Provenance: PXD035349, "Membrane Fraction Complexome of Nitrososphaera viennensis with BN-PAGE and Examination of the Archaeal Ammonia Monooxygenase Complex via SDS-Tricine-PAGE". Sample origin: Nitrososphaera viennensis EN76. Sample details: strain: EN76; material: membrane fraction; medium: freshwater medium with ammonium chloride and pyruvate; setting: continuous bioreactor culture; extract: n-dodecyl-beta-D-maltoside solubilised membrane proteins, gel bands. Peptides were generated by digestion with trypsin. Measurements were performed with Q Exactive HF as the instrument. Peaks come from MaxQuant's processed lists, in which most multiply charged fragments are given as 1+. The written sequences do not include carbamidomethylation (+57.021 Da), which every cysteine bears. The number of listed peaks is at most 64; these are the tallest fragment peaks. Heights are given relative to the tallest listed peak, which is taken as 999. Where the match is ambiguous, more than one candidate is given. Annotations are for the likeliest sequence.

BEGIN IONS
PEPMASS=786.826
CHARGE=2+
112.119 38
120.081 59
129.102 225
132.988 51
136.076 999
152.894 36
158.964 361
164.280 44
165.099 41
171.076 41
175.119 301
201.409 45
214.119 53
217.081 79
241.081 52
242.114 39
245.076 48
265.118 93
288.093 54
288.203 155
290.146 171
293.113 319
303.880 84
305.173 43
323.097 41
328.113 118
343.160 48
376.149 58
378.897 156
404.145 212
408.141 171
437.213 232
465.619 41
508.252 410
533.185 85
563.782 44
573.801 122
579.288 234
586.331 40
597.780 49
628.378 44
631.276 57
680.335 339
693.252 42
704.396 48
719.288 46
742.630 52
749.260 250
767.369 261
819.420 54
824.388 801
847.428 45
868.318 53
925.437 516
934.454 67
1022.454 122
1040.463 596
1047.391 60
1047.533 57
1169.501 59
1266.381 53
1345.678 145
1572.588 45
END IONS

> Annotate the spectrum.
175.119 -> y1; 290.146 -> y2; 437.213 -> y3; 508.252 -> y4; 579.288 -> y5; 680.335 -> y6; 767.369 -> y7; 824.388 -> y8; 925.437 -> y9; 1040.463 -> y10; 1169.501 -> y11; 241.081 -> b2; 404.145 -> b3; 533.185 -> b4; 749.260 -> b6; 1022.454 -> y10-18; 1047.391 -> b10-18; 376.149 -> a3; 217.081 -> DT internal; 245.076 -> ED internal; 265.118 -> EY-28 internal; 293.113 -> EY internal; 408.141 -> YED internal; 120.081 -> imm(F); 136.076 -> imm(Y)

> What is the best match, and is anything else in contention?
* [-17.0265]-QEYEDTGSTAAFDR [99%]

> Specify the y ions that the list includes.
y1, y2, y3, y4, y5, y6, y7, y8, y9, y10 and y11.